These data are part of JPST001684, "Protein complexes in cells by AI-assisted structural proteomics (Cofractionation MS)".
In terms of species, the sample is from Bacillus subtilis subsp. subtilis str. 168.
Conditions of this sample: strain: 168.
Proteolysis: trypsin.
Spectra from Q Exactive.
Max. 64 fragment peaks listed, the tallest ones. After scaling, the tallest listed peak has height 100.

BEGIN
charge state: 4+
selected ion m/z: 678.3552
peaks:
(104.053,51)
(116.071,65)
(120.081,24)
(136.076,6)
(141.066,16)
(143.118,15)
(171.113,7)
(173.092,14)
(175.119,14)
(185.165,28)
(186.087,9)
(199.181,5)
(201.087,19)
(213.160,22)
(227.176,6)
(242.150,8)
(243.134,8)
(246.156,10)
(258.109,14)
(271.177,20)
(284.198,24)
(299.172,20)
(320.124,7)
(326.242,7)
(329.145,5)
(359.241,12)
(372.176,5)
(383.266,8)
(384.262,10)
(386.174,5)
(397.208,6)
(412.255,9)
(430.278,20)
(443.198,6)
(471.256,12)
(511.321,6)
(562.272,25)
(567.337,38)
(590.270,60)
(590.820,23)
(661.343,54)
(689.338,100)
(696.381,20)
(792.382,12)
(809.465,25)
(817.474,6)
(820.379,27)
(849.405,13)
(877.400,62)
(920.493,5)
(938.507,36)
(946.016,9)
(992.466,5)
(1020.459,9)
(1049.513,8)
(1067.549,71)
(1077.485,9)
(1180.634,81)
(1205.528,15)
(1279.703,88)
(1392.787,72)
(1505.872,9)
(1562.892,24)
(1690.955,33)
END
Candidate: NRDGFVMGE(me)GAGIIVLEELEHALAR [0.90]
PTMs: methylation on E9 | Molecular formula: C118H192N34O37S | Precursor error: +0.3 ppm | Explained intensity: 89% | Backbone bonds with an ion: 21 of 24 | Protein: 3-oxoacyl-[acyl-carrier-protein] synthase 2 (fabF, O34340) | Organism: Bacillus subtilis | Order taken from the database: N1-G4
Fragment ions:
  175.119 y1
  246.156 y2
  359.241 y3
  430.278 y4
  567.337 y5
  696.381 y6
  809.465 y7
  938.507 y8
  1067.549 y9
  1180.634 y10
  590.820 y10^2
  1279.703 y11
  1392.787 y12
  1505.872 y13
  1562.892 y14
  817.474 y15^2
  1690.955 y16
  946.016 y18^2
  443.198 b4
  590.270 b5
  689.338 b6
  820.379 b7
  877.400 b8
  1020.459 b9
  1077.485 b10
  1205.528 b12
  920.493 y8-18
  562.272 a5
  661.343 a6
  792.382 a7
  849.405 a8
  992.466 a9
  143.118 internal GI-28
  171.113 internal GI
  173.092 internal GE(me)-28
  185.165 internal IV-28
  186.087 internal GAG
  199.181 internal II-28
  201.087 internal GE(me)
  213.160 internal IV
  227.176 internal II
  242.150 internal AGI
  243.134 internal LE
  258.109 internal GE(me)G
  284.198 internal GII
  299.172 internal GAGI
  320.124 internal DGF
  326.242 internal IIV
  329.145 internal GE(me)GA
  372.176 internal LEE
  383.266 internal GIIV
  104.053 imm M
  120.081 imm F